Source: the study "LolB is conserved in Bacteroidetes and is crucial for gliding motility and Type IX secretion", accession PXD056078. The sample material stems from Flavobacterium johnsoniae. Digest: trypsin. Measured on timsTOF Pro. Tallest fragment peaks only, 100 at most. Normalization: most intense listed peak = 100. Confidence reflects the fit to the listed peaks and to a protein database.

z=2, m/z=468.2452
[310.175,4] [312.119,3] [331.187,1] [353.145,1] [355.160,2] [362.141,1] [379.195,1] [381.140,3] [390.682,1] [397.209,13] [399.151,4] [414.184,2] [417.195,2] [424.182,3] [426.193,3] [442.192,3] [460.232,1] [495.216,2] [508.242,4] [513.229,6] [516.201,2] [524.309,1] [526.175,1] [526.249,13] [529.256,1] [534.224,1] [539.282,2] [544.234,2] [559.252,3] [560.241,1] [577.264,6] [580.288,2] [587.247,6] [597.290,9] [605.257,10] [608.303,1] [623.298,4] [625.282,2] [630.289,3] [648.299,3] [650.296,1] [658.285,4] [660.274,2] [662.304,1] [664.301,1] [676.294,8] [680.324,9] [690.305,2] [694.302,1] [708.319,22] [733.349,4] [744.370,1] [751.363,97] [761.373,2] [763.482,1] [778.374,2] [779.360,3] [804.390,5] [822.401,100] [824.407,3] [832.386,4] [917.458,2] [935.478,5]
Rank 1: LAEQPSYK, 80%; alternatively LAEPQSYK, 5%
Two adjacent residues could be the other way round.
Labelled peaks, taking the likeliest candidate:
ion	m/z
y2	310.175
y3	397.209
y6	751.363
y7	822.401
b5	539.282
y3-H2O	379.195
y6-H2O	733.349
y7-H2O	804.390
b6-H2O	608.303
precursor	935.478
internal-EQP	355.160
internal-EQPS	442.192